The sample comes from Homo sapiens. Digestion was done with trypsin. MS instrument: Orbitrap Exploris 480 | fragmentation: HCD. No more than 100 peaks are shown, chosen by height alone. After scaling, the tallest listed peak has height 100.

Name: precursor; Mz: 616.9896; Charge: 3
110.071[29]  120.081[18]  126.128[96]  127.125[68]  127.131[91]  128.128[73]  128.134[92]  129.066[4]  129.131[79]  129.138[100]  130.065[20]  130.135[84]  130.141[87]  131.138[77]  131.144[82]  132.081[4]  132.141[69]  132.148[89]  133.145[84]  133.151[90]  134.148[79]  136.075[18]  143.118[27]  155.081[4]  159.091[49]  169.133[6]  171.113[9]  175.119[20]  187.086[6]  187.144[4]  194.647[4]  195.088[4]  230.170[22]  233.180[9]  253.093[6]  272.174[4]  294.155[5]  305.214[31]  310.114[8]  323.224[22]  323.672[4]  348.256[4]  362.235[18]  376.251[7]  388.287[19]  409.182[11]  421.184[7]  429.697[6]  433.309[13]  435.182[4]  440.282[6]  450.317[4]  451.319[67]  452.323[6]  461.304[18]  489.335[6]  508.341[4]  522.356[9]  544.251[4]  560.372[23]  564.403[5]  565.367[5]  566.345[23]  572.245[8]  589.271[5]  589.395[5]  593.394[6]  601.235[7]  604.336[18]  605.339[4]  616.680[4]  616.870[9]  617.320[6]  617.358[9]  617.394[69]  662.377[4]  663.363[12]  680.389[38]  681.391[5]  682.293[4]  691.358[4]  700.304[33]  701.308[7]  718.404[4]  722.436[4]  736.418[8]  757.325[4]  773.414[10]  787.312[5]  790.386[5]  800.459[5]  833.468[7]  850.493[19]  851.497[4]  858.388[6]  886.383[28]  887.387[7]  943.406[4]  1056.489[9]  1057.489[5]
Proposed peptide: VGHDYQWIGLNDK(tmtpro) [99%]
Elemental formula: C78[13C]7H126N20[15N]2O24; Explained intensity: 79%; Observed mass: 1847.947 Da
Annotated peaks: imm(H) at 110.071, reporter ion at 126.128, reporter ion at 127.125, reporter ion at 127.131, reporter ion at 128.128, reporter ion at 128.134, reporter ion at 129.131, reporter ion at 129.138, reporter ion at 130.135, reporter ion at 130.141, reporter ion at 131.138, reporter ion at 131.144, reporter ion at 132.141, reporter ion at 132.148, reporter ion at 133.145, reporter ion at 133.151, reporter ion at 134.148, imm(Y) at 136.075, internal IG-CO at 143.118, imm(W) at 159.091, internal IG at 171.113, internal GH at 195.088, internal HD at 253.093, b3 at 294.155, cleaved tag at 305.214, internal GHD at 310.114, b4 at 409.182, y1-H2O at 433.309, b7-NH3++ at 435.182, y1 at 451.319, y1 iso1 at 452.323, a5 at 544.251, y2 at 566.345, b5 at 572.245, y3-H2O at 662.377, y3-NH3 at 663.363, y3 at 680.389, y3 iso1 at 681.391, b6-H2O at 682.293, b6 at 700.304, b6 iso1 at 701.308, y5-NH3 at 833.468, y5 at 850.493, y5 iso1 at 851.497, a7 at 858.388, b7 at 886.383, b7 iso1 at 887.387, b9 at 1056.489, b9 iso1 at 1057.489